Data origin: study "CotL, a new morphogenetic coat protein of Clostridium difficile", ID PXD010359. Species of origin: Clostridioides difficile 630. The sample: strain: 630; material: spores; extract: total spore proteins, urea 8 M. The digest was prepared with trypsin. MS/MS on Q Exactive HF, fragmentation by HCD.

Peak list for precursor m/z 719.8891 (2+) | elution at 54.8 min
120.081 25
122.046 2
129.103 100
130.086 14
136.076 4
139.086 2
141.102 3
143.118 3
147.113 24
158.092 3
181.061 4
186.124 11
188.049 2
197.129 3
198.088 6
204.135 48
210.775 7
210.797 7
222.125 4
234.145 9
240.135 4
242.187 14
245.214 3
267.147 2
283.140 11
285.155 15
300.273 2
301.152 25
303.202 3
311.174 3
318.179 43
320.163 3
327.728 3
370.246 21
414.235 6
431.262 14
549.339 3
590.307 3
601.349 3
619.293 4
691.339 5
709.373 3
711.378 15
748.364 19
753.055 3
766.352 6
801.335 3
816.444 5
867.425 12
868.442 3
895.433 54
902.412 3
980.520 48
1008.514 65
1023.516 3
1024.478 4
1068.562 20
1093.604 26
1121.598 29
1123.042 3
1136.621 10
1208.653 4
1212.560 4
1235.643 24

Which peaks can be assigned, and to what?
147.113,y1 +K
204.135,y2 +G
318.179,y3 +N
431.262,y4 +I
691.339,b5
748.364,b6 +G
895.433,b7 +F
1008.514,b8 +I
1121.598,b9 +I
1235.643,b10 +N
129.103,y1-H2O
130.086,y1-NH3
186.124,y2-H2O
301.152,y3-NH3
414.235,y4-NH3
980.520,a8
1093.604,a9
711.378,precursor-NH3++
285.155,internal ING
120.081,imm(F)
136.076,imm(Y)

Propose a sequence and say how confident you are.
1) RYLEEGFIINGK: 0.99

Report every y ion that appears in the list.
y1, y2, y3 and y4.

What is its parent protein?
2-dehydropantoate 2-reductase (CD630_01880, Q18CT0), residues 46 to 57.

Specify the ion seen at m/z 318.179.
m/z 318.179 = y3; the last 3 residues (NGK), charge 1+.

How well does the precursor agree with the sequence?
The theoretical m/z is 719.8881, which gives an error of +1.4 ppm.